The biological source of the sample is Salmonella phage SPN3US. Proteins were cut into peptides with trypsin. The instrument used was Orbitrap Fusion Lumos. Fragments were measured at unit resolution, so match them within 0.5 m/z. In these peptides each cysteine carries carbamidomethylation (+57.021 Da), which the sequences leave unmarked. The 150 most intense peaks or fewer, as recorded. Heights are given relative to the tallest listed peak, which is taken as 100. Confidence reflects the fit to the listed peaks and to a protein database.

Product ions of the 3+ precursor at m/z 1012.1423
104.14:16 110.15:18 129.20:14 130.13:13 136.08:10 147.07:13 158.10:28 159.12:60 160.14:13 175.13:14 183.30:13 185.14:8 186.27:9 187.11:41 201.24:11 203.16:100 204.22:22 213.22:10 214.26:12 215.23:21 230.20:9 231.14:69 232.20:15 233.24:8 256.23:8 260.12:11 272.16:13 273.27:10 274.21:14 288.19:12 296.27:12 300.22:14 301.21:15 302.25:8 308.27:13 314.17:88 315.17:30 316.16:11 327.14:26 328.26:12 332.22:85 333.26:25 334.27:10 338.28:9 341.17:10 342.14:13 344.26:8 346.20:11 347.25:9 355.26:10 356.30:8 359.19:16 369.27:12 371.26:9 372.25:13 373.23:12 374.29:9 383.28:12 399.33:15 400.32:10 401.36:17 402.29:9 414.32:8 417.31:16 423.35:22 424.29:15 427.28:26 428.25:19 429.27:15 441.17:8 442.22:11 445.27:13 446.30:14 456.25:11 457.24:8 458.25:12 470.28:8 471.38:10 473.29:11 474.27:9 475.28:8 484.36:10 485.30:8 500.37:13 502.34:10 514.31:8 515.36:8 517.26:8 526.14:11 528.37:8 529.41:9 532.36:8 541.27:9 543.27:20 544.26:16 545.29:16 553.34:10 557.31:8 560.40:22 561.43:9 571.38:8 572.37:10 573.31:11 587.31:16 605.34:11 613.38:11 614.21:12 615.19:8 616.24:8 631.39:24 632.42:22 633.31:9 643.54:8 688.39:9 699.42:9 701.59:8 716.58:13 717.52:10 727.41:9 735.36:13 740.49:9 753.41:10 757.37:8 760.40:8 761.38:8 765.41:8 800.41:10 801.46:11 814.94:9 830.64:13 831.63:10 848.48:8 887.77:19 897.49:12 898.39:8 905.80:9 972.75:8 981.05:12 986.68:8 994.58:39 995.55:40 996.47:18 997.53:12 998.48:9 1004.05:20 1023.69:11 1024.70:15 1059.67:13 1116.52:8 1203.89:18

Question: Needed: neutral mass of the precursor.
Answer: With 1.00728 as the proton mass, (m/z − 1.00728) × 3 = 3033.405 Da.

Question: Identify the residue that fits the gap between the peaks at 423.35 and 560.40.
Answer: A difference of 137.05 is observed; it matches histidine (H), residue mass 137.06.

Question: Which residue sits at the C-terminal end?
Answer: Lysine [K].

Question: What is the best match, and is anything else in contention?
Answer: {"MVTLWGDDASWLLDGENHPHEAHYLK": "secure"}

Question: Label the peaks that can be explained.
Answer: a2 = 203.16 | b3-18 = 314.17 | b3 = 332.22 | b2 = 231.14 | immonium W = 159.12 | y8 = 994.58 | b4-18 = 427.28 | y5 or b5 = 631.39 | y4 = 560.40 | y3 = 423.35 | immonium H = 110.15 | immonium M = 104.14 | y1-18 = 129.20 | b4 = 445.27 | y14^2 = 830.64 | y7 = 897.49 | y17^2 = 1023.69 | b5-18 or y5-18 = 613.38 | immonium Y = 136.08 | b6 = 688.39 | y4+i = 561.43 | y7+i = 898.39 | y6 = 760.40 | y19^2 = 1116.52

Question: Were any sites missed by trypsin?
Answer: None.

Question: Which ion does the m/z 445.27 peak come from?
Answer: Ion b4 is the peak at m/z 445.27: the first 4 residues (MVTL), charge 1+.

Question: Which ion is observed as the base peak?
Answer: That peak, m/z 203.16, is a2: the first 2 residues (MV), charge 1+, minus CO.